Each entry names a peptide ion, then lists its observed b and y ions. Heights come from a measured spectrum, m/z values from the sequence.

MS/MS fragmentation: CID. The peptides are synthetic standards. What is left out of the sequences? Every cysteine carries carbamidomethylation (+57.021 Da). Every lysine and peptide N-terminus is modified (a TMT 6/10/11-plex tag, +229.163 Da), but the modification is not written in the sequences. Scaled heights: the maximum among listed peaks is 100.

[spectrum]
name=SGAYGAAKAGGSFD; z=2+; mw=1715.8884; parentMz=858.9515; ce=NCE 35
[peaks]
317.202 = 8 <b1>
374.224 = 14 <b2>
445.261 = 39 <b3>
553.225 = 2 <y6>
555.293 = 2 <y10++>
582.843 = 100 <b8++>
608.324 = 34 <b4>
618.361 = 56 <b9++>
636.825 = 2 <y11++>
646.872 = 39 <b10++>
665.346 = 22 <b5>
675.383 = 48 <b11++>
700.854 = 2 <y13++>
718.899 = 100 <b12++>
736.383 = 34 <b6>
792.433 = 87 <b13++>
807.420 = 25 <b7>
910.483 = 28 <y7>
981.520 = 34 <y8>
1052.557 = 17 <y9>
1109.579 = 56 <y10>
1164.678 = 16 <b8>
1235.715 = 5 <b9>
1272.642 = 36 <y11>
1343.679 = 9 <y12>
1349.758 = 1 <b11>
1400.701 = 23 <y13>

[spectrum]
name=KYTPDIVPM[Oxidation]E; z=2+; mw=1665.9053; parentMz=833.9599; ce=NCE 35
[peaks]
295.096 = 2 <y2>
392.149 = 43 <y3>
491.217 = 3 <y4>
532.313 = 13 <b5++>
587.428 = 2 <b1>
588.855 = 12 <b6++>
638.389 = 30 <b7++>
686.916 = 4 <b8++>
750.491 = 1 <b2>
760.433 = 6 <b9++>
816.381 = 2 <y7>
851.539 = 4 <b3>
1063.619 = 7 <b5>
1176.703 = 11 <b6>
1275.771 = 100 <b7>

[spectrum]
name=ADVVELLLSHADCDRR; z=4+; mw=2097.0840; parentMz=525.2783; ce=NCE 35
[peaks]
166.114 = 8 <y2++>
175.119 = 1 <y1>
303.642 = 12 <y4++>
310.472 = 2 <y7+++>
331.220 = 8 <y2>
377.177 = 8 <y9+++>
396.674 = 5 <y6++>
416.234 = 6 <b2>
452.566 = 25 <y11+++>
465.204 = 22 <y7++>
508.720 = 40 <y8++>
515.303 = 44 <b3>
565.262 = 67 <y9++>
606.278 = 3 <y4>
614.371 = 27 <b4>
621.804 = 53 <y10++>
641.998 = 2 <b15+++>
653.882 = 2 <b10++>
678.346 = 33 <y11++>
689.401 = 1 <b11++>
742.867 = 26 <y12++>
743.414 = 100 <b5>
746.914 = 18 <b12++>
792.342 = 2 <y6>
856.498 = 24 <b6>
884.443 = 17 <b14++>
969.582 = 5 <b7>

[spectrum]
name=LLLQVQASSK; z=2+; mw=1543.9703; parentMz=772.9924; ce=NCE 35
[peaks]
343.254 = 50 <b1>
375.221 = 1 <y5++>
376.276 = 18 <y1>
456.338 = 74 <b2>
463.308 = 23 <y2>
550.340 = 46 <y3>
569.422 = 67 <b3>
621.377 = 55 <y4>
697.481 = 100 <b4>
749.435 = 68 <y5>
796.549 = 54 <b5>
848.504 = 70 <y6>
924.608 = 38 <b6>
976.562 = 66 <y7>
995.645 = 25 <b7>
1082.677 = 14 <b8>
1089.646 = 55 <y8>
1169.709 = 4 <b9>
1202.731 = 41 <y9>

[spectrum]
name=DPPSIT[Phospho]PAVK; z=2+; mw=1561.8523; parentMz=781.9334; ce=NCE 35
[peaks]
345.197 = 44 <b1>
376.276 = 12 <y1>
475.344 = 7 <y2>
546.381 = 1 <y3>
561.312 = 15 <y8++>
609.838 = 28 <y9++>
626.335 = 3 <b4>
643.434 = 100 <y4>
739.419 = 8 <b5>
824.448 = 10 <y5>
920.433 = 1 <b6>
1024.564 = 3 <y7>
1088.523 = 2 <b8>
1121.617 = 13 <y8>
1187.591 = 7 <b9>
1218.670 = 23 <y9>

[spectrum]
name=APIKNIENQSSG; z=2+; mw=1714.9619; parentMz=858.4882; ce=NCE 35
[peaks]
301.207 = 20 <b1>
398.260 = 2 <b2>
492.205 = 17 <y5>
511.344 = 7 <b3>
548.368 = 16 <b6++>
612.889 = 50 <b7++>
621.247 = 5 <y6>
669.911 = 50 <b8++>
708.388 = 9 <y11++>
734.332 = 100 <y7>
777.456 = 71 <b10++>
820.972 = 36 <b11++>
868.602 = 6 <b4>
982.645 = 9 <b5>
1095.729 = 11 <b6>
1205.632 = 9 <y9>
1224.772 = 14 <b7>
1318.716 = 2 <y10>
1338.815 = 6 <b8>
1415.769 = 44 <y11>

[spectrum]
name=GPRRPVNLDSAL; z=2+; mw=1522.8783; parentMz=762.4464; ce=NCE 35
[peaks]
503.809 = 3 <b7++>
540.346 = 3 <b3>
560.351 = 8 <b8++>
617.865 = 100 <b9++>
632.325 = 2 <y6>
661.381 = 7 <b10++>
696.447 = 10 <b4>
731.393 = 5 <y7>
828.446 = 2 <y8>
984.547 = 2 <y9>

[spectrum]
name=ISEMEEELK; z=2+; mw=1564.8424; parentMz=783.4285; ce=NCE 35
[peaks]
343.254 = 27 <b1>
376.276 = 36 <y1>
430.286 = 12 <b2>
489.360 = 50 <y2>
559.329 = 43 <b3>
618.402 = 34 <y3>
690.369 = 21 <b4>
747.445 = 39 <y4>
819.412 = 39 <b5>
876.488 = 26 <y5>
948.455 = 37 <b6>
1007.528 = 52 <y6>
1077.497 = 68 <b7>
1136.571 = 17 <y7>
1190.581 = 38 <b8>
1223.603 = 100 <y8>

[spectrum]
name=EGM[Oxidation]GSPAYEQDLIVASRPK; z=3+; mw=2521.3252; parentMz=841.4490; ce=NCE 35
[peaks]
473.328 = 50 <y2>
556.871 = 100 <y8++>
678.414 = 33 <y10++>
707.323 = 33 <b5>
716.462 = 17 <y4>
787.499 = 50 <y5>
875.413 = 17 <b7>
886.567 = 33 <y6>
908.512 = 67 <y14++>
980.539 = 17 <y16++>
999.651 = 17 <y7>
1025.509 = 17 <b17++>